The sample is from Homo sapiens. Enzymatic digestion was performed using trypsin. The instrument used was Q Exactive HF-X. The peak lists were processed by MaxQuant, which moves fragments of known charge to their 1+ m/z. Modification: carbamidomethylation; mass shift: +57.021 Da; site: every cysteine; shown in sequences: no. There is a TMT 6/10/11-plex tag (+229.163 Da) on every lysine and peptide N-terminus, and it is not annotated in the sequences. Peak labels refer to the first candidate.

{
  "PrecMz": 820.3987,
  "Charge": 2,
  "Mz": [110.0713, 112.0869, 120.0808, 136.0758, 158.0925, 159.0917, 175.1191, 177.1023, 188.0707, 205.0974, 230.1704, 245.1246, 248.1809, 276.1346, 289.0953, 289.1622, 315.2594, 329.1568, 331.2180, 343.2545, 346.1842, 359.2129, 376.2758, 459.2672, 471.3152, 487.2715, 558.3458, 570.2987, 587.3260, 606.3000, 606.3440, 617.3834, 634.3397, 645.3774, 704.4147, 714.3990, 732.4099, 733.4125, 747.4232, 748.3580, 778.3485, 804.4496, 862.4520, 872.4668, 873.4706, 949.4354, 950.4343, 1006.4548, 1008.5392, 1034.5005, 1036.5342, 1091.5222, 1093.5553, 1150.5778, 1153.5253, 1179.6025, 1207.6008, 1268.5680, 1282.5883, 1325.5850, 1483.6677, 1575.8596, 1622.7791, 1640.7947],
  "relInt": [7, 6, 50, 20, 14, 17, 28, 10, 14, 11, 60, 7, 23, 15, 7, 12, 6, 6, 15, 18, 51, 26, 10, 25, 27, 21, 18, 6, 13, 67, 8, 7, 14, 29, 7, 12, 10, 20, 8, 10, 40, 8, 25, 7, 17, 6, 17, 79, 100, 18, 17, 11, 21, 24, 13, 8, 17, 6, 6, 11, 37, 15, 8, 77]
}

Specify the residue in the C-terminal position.
R (arginine).

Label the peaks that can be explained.
175.1191 y1 | 606.3000 y5 | 778.3485 y7 | 1006.4548 y9 | 1153.5253 y10 | 359.2129 b1 | 487.2715 b2 | 634.3397 b3 | 747.4232 b4 | 862.4520 b5 | 1034.5005 b7 | 1091.5222 b8 | 158.0925 y1-NH3 | 245.1246 y2-NH3 | 331.2180 a1 | 606.3440 a3 | 112.0869 imm R-NH3 | 120.0808 imm F | 159.0917 imm W | 230.1704 whole tag

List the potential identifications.
1) EQFLDGDGWTSR | 0.99

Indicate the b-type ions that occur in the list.
b1, b2, b3, b4, b5, b7 and b8.

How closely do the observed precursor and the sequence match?
A theoretical m/z of 820.3993 puts the error at -0.8 ppm.

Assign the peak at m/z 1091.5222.
The annotation at m/z 1091.5222 is b8, which stands for the first 8 residues (EQFLDGDG), charge 1+.